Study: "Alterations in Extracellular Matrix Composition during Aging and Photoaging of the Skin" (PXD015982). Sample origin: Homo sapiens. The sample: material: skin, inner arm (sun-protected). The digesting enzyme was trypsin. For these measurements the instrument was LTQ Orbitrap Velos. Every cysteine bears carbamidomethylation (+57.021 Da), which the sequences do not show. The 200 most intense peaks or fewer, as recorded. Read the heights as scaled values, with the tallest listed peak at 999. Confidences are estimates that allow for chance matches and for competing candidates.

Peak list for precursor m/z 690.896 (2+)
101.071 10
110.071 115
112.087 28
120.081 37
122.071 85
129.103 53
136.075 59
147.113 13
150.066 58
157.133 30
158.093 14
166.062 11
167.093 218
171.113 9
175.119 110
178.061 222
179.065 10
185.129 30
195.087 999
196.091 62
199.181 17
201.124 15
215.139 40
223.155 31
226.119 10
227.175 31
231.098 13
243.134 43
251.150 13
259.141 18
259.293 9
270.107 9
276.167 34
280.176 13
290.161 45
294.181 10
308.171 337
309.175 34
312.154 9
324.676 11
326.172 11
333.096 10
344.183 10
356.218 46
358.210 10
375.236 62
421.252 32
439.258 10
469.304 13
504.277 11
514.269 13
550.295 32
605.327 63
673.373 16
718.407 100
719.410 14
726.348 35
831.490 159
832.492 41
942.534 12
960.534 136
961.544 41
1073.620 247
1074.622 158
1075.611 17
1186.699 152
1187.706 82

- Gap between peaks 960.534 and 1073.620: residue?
  Peak-to-peak difference 113.086; matches leucine or isoleucine (L/I), residue mass 113.084.

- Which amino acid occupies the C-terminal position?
  R, arginine.

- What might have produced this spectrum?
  {"GHILELLTEVTR": "99%"}

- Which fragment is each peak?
  imm(H) (110.071), imm(R-NH3) (112.087), y1-NH3 (158.093), a2 (167.093), y1 (175.119), b2 (195.087), b2 iso1 (196.091), internal-IL-CO (199.181), internal-VT (201.124), internal-LT (215.139), internal-HI-CO (223.155), internal-IL (227.175), internal-TE (231.098), internal-LE (243.134), internal-HI (251.150), y2-NH3 (259.141), y2 (276.167), a3 (280.176), b3-H2O (290.161), b3 (308.171), b3 iso1 (309.175), internal-LTE-H2O (326.172), internal-LTE (344.183), internal-ILE (356.218), y3-NH3 (358.210), y3 (375.236), b4 (421.252), b8++ (439.258), internal-ILEL (469.304), y4 (504.277), b5 (550.295), y5 (605.327), y6 (718.407), y6 iso1 (719.410), y7 (831.490), y7 iso1 (832.492), y8-H2O (942.534), y8 (960.534), y8 iso1 (961.544), y9 (1073.620), y9 iso1 (1074.622), y10 (1186.699), y10 iso1 (1187.706)

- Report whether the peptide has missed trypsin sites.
  Count: 0.

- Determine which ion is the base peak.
  The ion b2 accounts for m/z 195.087: the first 2 residues (GH), charge 1+.